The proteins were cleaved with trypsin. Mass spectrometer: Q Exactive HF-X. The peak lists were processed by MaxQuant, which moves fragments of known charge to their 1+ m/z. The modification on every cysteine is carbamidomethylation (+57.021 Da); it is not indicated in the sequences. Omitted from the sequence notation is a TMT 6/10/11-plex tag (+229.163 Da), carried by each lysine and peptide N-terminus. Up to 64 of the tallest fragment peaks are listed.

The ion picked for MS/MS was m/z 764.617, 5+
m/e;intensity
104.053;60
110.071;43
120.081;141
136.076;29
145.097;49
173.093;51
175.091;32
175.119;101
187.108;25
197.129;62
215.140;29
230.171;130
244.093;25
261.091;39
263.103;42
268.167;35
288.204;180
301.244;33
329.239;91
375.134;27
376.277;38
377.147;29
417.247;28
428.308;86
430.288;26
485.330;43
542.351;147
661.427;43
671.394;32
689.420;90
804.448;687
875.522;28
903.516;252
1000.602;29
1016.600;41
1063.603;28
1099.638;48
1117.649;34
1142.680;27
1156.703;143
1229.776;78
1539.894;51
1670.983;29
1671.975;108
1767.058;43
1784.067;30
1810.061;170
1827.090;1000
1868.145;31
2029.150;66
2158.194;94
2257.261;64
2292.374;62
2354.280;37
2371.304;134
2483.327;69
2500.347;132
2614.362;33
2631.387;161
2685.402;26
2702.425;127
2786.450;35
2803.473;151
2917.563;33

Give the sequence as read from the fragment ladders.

The 5+ precursor at m/z 764.617 corresponds to a neutral mass of 3818.049 Da.

y series (read from the C-terminus; start 19.018, water plus a proton):
y1 175.119: +156.101 = R
y2 288.204: +113.085 = L/I
y3 417.247: +129.043 = E
y(n) 1000.602: +583.355 = a gap that this step does not resolve
y(n) 1156.703: +156.101 = R
y(n) 1827.090: +670.387 = a gap that this step does not resolve
y(n) 2029.150: +202.060 = tentatively A + M, or D + S, order unknown
y(n) 2158.194: +129.044 = E
y(n) 2257.261: +99.067 = V
y(n) 2371.304: +114.043 = N
y(n) 2500.347: +129.043 = E
y(n) 2631.387: +131.040 = M
y(n) 2702.425: +71.038 = A
y(n) 2803.473: +101.048 = T
Remaining mass between the last y ion and MH+: 1015.58 = a gap that this step does not resolve

b-ion series, N-terminus onward, starting at 1.007 (a proton):
b1 329.239: +328.232 = V with the terminal +229.16
b2 428.308: +99.069 = V
b3 485.330: +57.022 = G
b4 542.351: +57.021 = G
b5 689.420: +147.069 = F
b6 804.448: +115.028 = D
b7 903.516: +99.068 = V
b8 1016.600: +113.084 = L/I
b9 1117.649: +101.049 = T

Putting the steps together: VVGGFDVLTAMENVE[202.060 Da][670.387 Da]R[583.355 Da]ELR. This is not a full sequence. Each L may be isoleucine.

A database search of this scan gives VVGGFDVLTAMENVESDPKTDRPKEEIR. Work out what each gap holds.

202.060 = SD (calculated 202.059)
670.387 = PK[TMT6plex]TD (calculated 670.385)
583.355 = PK[TMT6plex]E (calculated 583.353)
The peptide's calculated mass is 3818.049 Da.

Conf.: very high
Peak annotations: y11 at 1827.090, b6 at 804.448, b7 at 903.516, y2 at 288.204, y11-NH3 at 1810.061, y18 at 2631.387, y20 at 2803.473, b4 at 542.351, y7 at 1156.703, immonium F at 120.081, y16 at 2371.304, y17 at 2500.347, intact tag at 230.171, y19 at 2702.425, y1 at 175.119, y14 at 2158.194, b1 at 329.239, b5 at 689.420, b2 at 428.308, y17-NH3 at 2483.327, y13 at 2029.150, y15 at 2257.261, int LT-H2O at 197.129, immonium M at 104.053, int TA at 173.093, int TA-CO at 145.097, b9-H2O at 1099.638, b3 at 485.330, a5 at 661.427, int FD at 263.103, b8 at 1016.600, int ME at 261.091, y16-NH3 at 2354.280, y20-NH3 at 2786.450, b9 at 1117.649, y18-NH3 at 2614.362, a1 at 301.244, int DPKT at 671.394, int GGFD at 377.147, y6 at 1000.602, int LT at 215.140, a7 at 875.522, y3 at 417.247, int MEN at 375.134, y19-NH3 at 2685.402, int EN at 244.093